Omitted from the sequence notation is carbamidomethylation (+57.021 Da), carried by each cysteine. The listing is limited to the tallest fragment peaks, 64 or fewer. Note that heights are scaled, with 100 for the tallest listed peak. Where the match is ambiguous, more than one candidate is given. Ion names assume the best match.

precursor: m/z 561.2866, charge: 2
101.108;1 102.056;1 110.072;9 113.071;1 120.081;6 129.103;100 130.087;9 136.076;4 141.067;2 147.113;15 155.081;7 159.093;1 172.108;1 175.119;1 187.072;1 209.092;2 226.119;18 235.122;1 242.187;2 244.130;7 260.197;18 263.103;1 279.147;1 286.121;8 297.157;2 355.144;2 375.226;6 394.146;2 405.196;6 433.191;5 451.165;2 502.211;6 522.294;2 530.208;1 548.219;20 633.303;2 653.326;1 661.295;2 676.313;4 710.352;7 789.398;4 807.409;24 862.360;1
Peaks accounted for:
- 129.103: y1-H2O
- 807.409: y7
- 548.219: int. PGMFD
- 260.197: y2
- 226.119: b5-H2O^2
- 147.113: y1
- 130.087: y1-NH3
- 286.121: int. PGM
- 710.352: y6
- 375.226: y3
- 120.081: F immonium
- 433.191: int. PGMF
- 789.398: y7-H2O
- 522.294: y4
- 394.146: int. MFD
- 451.165: int. GMFD
- 297.157: b3-H2O
- 242.187: y2-H2O
- 235.122: b5^2
- 653.326: y5
- 862.360: b8
- 101.108: K immonium
- 187.072: b2
Candidate sequences:
1. ADKPGMFDLK	secure, 99%
Molecular formula: C50H80N12O15S
Theoretical neutral mass: 1120.5587 Da
Explained intensity: 81%
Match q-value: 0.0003
Protein match: ACB domain-containing protein (NCU06346, Q7S9W0)
Position in protein: 42-51
Stretches of unproven order: A1-D2

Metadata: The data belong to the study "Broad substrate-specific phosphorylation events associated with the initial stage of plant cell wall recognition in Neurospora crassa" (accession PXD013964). The material is from Neurospora crassa. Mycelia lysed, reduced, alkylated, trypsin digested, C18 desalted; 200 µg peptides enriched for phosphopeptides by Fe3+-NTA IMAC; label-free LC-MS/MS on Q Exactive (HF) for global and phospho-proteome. Sample conditions: strain: FGSC 2489; genotype: wild type; medium: Vogel's salts, pre-grown on 2% sucrose; treatment: cellobiose; dose: 0.5%; time: 2 minute. For digestion, trypsin was used.